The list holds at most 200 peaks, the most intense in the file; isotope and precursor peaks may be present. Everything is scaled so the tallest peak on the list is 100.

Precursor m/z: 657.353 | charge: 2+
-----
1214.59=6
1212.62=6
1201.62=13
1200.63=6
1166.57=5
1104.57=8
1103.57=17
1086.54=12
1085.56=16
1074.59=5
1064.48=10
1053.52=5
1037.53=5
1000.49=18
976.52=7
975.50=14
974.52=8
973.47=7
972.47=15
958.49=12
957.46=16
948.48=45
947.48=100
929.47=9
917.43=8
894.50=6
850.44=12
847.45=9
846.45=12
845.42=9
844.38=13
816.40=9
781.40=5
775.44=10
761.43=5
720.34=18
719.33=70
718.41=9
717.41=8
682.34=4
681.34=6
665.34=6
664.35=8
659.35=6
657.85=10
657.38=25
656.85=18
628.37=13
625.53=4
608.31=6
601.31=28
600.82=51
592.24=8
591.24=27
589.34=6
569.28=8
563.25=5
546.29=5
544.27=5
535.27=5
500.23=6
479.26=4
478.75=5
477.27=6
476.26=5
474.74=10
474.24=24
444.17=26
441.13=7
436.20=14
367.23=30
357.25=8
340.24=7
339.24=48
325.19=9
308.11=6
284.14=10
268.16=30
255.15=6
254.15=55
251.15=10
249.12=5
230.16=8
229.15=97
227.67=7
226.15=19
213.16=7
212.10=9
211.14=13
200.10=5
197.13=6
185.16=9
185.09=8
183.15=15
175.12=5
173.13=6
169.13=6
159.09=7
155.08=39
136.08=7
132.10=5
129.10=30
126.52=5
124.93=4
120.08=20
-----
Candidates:
1) IPGVPWC(cam)FKPL (secure, 99%)
Mods: carbamidomethylation on C7 | Theoretical neutral mass: 1312.7002 Da | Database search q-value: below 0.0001 | Protein match: Trefoil factor 3 (TFF3, Q07654) | Organism: Homo sapiens | Neutral mass: 1312.691 Da | Termini: one end was not made by the enzyme
Peak annotations: 120.08 = Imm-F, 132.10 = y1, 159.09 = Imm-W, 183.15 = a2, 211.14 = b2, 229.15 = y2, 230.16 = y2+i, 254.15 = int(PGV), 255.15 = int(PGV)+i, 268.16 = b3, 339.24 = y3-18, 340.24 = y3-18+i, 357.25 = y3, 367.23 = b4, 436.20 = int(C(cam)FK), 474.24 = y7^2, 474.74 = y7^2+i, 591.24 = int(PWC(cam)F), 592.24 = int(PWC(cam)F)+i, 600.82 = y10^2, 601.31 = y10^2+i, 664.35 = y5, 929.47 = a8, 947.48 = y7, 948.48 = y7+i, 957.46 = b8, 1085.56 = b9, 1086.54 = y9-17, 1103.57 = y9, 1104.57 = y9+i, 1200.63 = y10

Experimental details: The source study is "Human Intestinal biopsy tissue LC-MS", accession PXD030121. The origin of the sample is Homo sapiens. Sample conditions: material: colon biopsy tissue; clinical group: severe ulcerative colitis; treatment: none (no infliximab history). Enzyme used for proteolysis: trypsin. Fragmentation by HCD; spectra measured on Orbitrap Exploris 480.